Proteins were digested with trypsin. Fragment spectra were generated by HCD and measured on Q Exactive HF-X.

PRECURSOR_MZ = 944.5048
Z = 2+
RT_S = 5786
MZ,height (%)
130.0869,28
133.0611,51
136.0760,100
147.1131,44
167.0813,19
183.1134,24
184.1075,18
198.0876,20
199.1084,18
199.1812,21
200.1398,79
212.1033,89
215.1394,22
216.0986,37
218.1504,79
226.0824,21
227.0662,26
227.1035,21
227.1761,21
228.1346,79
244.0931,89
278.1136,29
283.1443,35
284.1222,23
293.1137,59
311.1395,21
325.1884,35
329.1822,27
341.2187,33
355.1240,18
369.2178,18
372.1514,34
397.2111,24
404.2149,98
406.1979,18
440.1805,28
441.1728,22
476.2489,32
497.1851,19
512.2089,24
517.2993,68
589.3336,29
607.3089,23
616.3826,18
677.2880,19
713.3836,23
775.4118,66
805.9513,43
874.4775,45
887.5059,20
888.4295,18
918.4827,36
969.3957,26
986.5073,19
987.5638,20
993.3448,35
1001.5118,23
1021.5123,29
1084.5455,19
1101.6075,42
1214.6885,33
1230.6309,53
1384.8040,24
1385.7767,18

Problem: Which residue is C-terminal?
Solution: K (lysine).

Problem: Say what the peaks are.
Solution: y1-NH3 = 130.0869, immonium Y = 136.0760, y1 = 147.1131, b2 = 278.1136, internal PEG = 284.1222, internal LLN = 341.2187, internal PEGL = 397.2111, y4 = 476.2489, y5 = 589.3336, y6 = 775.4118, y14(2+) = 805.9513, y7 = 874.4775, y8 = 987.5638, y9 = 1101.6075, y10 = 1214.6885, y12 = 1384.8040

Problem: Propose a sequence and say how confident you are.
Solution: YNPEGLLNLVWLNNTK
Certainty: 0.99

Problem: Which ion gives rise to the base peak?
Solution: The peak at m/z 136.0760 is immonium Y: the immonium ion of tyrosine.

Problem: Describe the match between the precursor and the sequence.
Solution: Calculated m/z 944.5018 implies an error of +3.2 ppm.